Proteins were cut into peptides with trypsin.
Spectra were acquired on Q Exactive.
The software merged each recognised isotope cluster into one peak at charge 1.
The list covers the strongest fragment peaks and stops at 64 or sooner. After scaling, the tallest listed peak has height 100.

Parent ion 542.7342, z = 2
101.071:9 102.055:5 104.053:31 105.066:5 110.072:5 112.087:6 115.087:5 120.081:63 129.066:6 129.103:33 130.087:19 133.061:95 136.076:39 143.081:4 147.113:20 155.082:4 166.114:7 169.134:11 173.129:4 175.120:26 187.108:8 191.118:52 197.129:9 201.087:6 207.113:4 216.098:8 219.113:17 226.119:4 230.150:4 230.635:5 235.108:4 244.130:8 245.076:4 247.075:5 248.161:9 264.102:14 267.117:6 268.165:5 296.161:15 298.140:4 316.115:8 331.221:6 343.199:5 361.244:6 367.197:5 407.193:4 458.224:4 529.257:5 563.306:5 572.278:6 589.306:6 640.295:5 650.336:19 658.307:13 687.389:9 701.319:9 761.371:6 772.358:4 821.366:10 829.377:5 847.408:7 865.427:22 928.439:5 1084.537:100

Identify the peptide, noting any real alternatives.
KDVDEAYMN - 0.99

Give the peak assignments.
mz,ion
133.061,y1 +N
264.102,y2 +M
244.130,b2 +KD
343.199,b3 +V
458.224,b4 +D
658.307,b6 +EA
821.366,b7 +Y
247.075,y2-NH3
226.119,b2-H2O
640.295,b6-H2O
316.115,int DEA
102.055,Imm-E
104.053,Imm-M
136.076,Imm-Y

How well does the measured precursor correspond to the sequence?
The m/z should be 542.7344 in theory, so the error is -0.4 ppm.

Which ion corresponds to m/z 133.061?
mz=133.061; ion=y1; description=the last residue (N), charge 1+